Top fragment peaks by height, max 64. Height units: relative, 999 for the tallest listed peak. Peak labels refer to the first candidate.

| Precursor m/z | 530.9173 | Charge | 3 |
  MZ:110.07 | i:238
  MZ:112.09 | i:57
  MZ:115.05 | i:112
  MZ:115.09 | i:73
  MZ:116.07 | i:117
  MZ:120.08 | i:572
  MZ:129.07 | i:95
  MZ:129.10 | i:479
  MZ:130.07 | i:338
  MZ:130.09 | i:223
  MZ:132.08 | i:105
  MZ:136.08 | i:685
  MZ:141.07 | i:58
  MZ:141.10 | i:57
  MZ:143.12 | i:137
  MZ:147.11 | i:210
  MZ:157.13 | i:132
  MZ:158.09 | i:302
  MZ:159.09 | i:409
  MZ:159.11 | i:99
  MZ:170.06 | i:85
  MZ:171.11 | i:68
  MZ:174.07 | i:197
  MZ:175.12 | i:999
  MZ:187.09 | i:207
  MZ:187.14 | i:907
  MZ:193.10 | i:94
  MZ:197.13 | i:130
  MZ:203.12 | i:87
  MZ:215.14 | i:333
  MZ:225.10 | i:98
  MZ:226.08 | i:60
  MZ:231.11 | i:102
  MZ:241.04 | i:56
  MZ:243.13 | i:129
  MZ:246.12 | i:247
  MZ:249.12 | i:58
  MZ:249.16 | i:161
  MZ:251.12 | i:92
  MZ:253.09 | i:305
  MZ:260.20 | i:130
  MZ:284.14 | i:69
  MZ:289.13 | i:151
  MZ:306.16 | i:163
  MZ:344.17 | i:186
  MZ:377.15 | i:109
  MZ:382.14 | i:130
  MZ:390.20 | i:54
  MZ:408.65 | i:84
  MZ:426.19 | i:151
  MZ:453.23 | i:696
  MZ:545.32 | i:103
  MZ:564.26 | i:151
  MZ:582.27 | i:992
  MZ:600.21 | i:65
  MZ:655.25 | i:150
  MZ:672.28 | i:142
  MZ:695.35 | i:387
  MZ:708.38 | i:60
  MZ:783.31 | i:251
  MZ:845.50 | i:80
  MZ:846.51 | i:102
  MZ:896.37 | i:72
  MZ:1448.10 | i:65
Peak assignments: y1+ +R 175.12 | y2+ +M 306.16 | y3+ +F 453.23 | y4+ +E 582.27 | y5+ +L 695.35 | b5+ 655.25 | b6+ +Q 783.31 | y1-NH3+ 158.09 | y2-NH3+ 289.13 | y4-H2O+ 564.26 | a2+ 246.12 | LE-CO internal 215.14 | DH-CO internal 225.10 | LE internal 243.13 | DH internal 253.09 | DHE internal 382.14 | LEF internal 390.20 | imm(H) 110.07 | imm(R-NH3) 112.09 | imm(F) 120.08 | imm(W) 159.09
Peptide call: SWDHEQLLEFMR
Certainty: 0.99
Theoretical neutral mass: 1589.7297 Da | Share of listed intensity explained: 51% | Bonds covered: 7 of 11 | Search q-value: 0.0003 | From protein: Type IV secretory system Conjugative DNA transfer family protein (BG04_3386, A0A0B6AWD0) | Species: Priestia megaterium | Neutral mass: 1589.730 Da

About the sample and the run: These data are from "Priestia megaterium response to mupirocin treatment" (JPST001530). Species sampled: Priestia megaterium NBRC 15308 = ATCC 14581. Experimental condition: strain: NBRC 15308 (ATCC 14581). Peptides were produced with trypsin as the protease. Instrument used: Q Exactive.